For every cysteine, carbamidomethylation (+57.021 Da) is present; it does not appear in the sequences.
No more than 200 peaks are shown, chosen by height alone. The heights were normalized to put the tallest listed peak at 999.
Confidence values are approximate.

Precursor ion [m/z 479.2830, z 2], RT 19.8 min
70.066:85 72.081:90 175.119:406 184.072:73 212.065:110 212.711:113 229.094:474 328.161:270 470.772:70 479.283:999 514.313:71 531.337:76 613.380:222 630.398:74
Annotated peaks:
y1: 175.119
y4: 531.337
b2: 229.094
b3: 328.161
y4-NH3: 514.313
y5-NH3: 613.380
b2-NH3: 212.065
parent-NH3^2: 470.772
parent^2: 479.283
immonium V: 72.081
Leading candidate: NNVVLSRR (prob. 99%)
Modifications: none
Intensity explained: 89%
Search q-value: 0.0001
Observed mass: 956.551 Da
Residues the ladder does not order: L5-R7

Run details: The material is from Microbacterium sp. The sample: strain: Viu2A. Proteolytic enzyme: trypsin. For these measurements the instrument was Q Exactive HF.